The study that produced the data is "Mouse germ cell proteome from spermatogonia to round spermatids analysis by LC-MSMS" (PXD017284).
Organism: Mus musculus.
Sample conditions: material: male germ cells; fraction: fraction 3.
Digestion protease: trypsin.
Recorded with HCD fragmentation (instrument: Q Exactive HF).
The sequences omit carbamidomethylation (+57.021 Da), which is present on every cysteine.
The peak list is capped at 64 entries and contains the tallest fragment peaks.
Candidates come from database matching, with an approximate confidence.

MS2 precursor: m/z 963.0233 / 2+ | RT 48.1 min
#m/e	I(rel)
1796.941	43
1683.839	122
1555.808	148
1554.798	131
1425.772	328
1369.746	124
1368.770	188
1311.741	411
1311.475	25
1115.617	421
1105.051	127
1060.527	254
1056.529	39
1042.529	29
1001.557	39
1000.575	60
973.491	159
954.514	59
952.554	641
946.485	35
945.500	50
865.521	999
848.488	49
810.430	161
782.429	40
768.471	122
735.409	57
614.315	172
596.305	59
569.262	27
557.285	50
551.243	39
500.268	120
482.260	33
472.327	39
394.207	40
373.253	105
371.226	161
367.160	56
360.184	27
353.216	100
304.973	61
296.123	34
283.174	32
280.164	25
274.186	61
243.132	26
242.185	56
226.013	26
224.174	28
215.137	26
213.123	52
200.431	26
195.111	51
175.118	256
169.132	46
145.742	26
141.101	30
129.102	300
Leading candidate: KLEEGGPVYSPPAQVVVR
Match confidence: 99%
Runners-up: none close
PTMs: none
Formula: C87H141N23O26
Matched intensity: 81%
Bonds covered: 14 of 17
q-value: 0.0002
Protein match: Mitochondrial proton/calcium exchanger protein (Letm1, Q9Z2I0)
Protein's organism: Mus musculus
Measured neutral mass: 1924.032 Da
Residues whose order the peaks leave open: P7-V8, P12-Q14
Fragment ions: 175.118: y1; 195.111: internal PP; 215.137: internal LE-CO; 224.174: b2-H2O; 242.185: b2; 243.132: internal LE; 274.186: y2; 353.216: b3-H2O; 371.226: b3; 373.253: y3; 394.207: internal PPAQ; 472.327: y4; 482.260: b4-H2O; 500.268: b4; 557.285: b5; 596.305: b6-H2O; 614.315: b6; 768.471: y7; 810.430: b8; 848.488: y8-NH3; 865.521: y8; 945.500: a9; 952.554: y9; 954.514: parent-NH3++; 973.491: b9; 1042.529: b10-H2O; 1060.527: b10; 1115.617: y10; 1311.741: y12; 1368.770: y13; 1425.772: y14; 1554.798: y15; 1555.808: y15 iso1; 1683.839: y16; 1796.941: y17